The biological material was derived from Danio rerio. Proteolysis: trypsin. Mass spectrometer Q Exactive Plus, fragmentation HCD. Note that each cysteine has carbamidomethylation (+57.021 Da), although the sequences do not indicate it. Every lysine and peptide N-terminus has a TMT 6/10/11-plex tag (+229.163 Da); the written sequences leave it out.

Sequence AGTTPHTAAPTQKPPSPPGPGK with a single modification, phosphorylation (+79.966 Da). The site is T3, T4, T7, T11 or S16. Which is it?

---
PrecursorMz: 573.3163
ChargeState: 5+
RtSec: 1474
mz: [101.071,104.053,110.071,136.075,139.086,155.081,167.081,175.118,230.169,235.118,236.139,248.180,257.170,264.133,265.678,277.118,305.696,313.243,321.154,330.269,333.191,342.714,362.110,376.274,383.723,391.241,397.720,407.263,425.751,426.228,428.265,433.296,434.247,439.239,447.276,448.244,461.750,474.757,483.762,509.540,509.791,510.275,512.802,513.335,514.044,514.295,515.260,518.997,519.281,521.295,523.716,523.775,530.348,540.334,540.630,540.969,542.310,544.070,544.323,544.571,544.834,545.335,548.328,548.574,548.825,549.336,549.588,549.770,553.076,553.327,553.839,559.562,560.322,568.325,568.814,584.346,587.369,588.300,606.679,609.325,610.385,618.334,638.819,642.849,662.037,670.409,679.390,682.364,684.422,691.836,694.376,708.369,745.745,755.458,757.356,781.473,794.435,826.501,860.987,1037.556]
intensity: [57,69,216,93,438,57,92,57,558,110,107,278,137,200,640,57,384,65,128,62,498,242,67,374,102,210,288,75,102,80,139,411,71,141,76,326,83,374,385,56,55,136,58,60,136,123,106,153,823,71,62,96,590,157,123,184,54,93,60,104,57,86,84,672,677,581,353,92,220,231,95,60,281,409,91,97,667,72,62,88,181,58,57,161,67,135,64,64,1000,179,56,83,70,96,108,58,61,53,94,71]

Localization to S16 is in line with b14^3+ at 606.679, b12^2+ at 682.364 and b13^2+ at 860.987; localization to T11 is not. The modification must be on S16, not on T7, to fit b7^2+ at 448.244, b8^2+ at 483.762 and b9^2+ at 519.281. The site that agrees with b7^2+ at 448.244, b8^2+ at 483.762 and b9^2+ at 519.281 is S16 and not T4. The modification is assigned to S16: AGTTPHTAAPTQKPPS[+79.9663]PPGPGK.

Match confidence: almost certain, 98%
Labelled peaks: immonium Q = 101.071 | immonium H = 110.071 | int(PG) = 155.081 | intact tag = 230.169 | int(PH) = 235.118 | y3^2+ = 265.678 | y5^2+ = 342.714 | int(PPS[+79.9663]) = 362.110 | y1 = 376.274 | y6^2+ = 391.241 | b6^2+ = 397.720 | y7-98^2+ = 425.751 | y2 = 433.296 | b7-18^2+ = 439.239 | b7^2+ = 448.244 | b8-18^2+ = 474.757 | b8^2+ = 483.762 | b9-18^2+ = 510.275 | b9^2+ = 519.281 | y3 = 530.348 | b4-18 = 542.310 | b4 = 560.322 | y4 = 587.369 | b14^3+ = 606.679 | b11^2+ = 618.334 | b12^2+ = 682.364 | y5 = 684.422 | y6 = 781.473 | b6 = 794.435 | b13^2+ = 860.987 | b9 = 1037.556